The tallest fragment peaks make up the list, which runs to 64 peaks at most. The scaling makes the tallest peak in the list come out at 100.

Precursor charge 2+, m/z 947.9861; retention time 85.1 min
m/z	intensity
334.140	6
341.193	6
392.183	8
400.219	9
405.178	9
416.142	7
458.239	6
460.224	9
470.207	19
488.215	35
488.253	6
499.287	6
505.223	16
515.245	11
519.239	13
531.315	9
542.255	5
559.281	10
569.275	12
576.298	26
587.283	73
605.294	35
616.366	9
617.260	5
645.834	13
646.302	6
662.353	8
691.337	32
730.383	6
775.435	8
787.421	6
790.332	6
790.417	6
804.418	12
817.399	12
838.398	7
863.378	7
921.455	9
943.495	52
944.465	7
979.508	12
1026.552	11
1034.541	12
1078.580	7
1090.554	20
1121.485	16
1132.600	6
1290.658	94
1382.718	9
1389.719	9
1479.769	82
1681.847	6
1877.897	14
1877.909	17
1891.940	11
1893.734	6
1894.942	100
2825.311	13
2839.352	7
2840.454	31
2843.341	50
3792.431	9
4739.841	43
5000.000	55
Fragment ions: 616.366 -> y6, 979.508 -> y9, 1078.580 -> y10, 1290.658 -> y12, 645.834 -> y12²⁺, 1389.719 -> y13, 334.140 -> b3, 405.178 -> b4, 605.294 -> b6, 488.215 -> b5-H2O, 587.283 -> b6-H2O, 1894.942 -> precursor
Sequences that fit:
  EGFATVPDVTFDDIGALK (0.90)
Modified residues: none
Chemical formula: C86H131N19O29
Precursor error: +11.4 ppm
Intensity explained: 34%
Order not shown by the fragments: E1-F3, P7-D8, T10-D12, D13-K18
Likely also present: LTNAVYLGMDWLC[Carbamidomethyl]PSR/2 at m/z 948.47, with 400.219 -> b4, 499.287 -> b5, 519.239 -> y4, 662.353 -> b6, 775.435 -> b7, 1121.485 -> y9

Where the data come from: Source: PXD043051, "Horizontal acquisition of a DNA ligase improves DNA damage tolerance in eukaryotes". The sample was prepared from Adineta vaga. The protease used was trypsin. Data were collected on timsTOF Pro.